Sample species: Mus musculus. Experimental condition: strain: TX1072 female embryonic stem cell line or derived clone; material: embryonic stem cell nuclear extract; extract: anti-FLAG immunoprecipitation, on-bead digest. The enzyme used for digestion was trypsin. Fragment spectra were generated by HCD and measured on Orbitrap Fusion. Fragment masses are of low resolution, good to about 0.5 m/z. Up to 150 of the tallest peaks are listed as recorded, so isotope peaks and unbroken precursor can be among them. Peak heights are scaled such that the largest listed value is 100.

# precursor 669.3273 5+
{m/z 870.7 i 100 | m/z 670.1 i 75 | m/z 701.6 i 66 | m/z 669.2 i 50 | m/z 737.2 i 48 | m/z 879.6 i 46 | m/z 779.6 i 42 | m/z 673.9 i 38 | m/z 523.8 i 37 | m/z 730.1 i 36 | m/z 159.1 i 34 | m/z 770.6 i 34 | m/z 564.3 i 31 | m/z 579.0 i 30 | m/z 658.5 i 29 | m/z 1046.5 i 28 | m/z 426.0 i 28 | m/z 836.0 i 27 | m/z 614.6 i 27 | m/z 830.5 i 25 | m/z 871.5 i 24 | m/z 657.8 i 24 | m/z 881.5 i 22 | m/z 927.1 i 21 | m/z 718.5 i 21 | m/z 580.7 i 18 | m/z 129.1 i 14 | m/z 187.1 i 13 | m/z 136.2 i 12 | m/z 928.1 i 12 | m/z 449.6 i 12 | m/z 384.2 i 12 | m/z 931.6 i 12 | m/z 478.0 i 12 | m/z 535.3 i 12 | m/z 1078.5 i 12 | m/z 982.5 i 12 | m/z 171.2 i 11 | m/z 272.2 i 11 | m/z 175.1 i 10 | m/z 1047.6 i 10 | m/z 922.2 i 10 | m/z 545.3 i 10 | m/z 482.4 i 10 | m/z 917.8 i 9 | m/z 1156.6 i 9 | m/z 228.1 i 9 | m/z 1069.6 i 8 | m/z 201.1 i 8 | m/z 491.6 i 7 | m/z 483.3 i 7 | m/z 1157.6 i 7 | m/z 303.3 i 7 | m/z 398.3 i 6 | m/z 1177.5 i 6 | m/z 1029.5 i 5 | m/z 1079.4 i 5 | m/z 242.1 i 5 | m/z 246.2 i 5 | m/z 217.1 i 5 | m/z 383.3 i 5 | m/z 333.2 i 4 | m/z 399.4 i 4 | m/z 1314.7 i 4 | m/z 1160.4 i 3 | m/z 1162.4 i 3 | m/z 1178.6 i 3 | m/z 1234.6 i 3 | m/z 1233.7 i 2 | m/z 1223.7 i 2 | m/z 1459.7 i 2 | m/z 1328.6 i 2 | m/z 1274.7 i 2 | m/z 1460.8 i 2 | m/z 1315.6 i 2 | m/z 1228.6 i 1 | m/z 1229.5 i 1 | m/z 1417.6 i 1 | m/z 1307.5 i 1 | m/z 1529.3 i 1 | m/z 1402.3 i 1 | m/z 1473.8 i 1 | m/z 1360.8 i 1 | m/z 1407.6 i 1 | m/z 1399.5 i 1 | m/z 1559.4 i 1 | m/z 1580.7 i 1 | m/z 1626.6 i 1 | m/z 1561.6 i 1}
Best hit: SGSFRDPTDDVHGSVLSLASSASSTYSSQIRK
Reliability: 99%
Could also be: none found
Modified residues: none; Monoisotopic mass: 3341.6124 Da; Error: -3.7 ppm; Share of listed intensity explained: 48%; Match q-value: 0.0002; Neutral mass: 3341.600 Da
Fragment matches:
129.1  y1-H2O
136.2  immonium Y
303.3  y2
398.3  y3-H2O
482.4  b9++
535.3  b5
579.0  y10++
614.6  y11++
657.8  b12++ or y12++
701.6  y13++
718.5  y6
730.1  b14++ or b22+++
737.2  y14++
779.6  b15++
836.0  b16++
870.7  b17-H2O++
879.6  b17++
881.5  y7
927.1  b18-H2O++
982.5  y8
1069.6  y9
1078.5  b10
1079.4  b10 iso1
1156.6  y10
1157.6  y10 iso1
1160.4  b11-NH3
1177.5  b11
1178.6  b11 iso1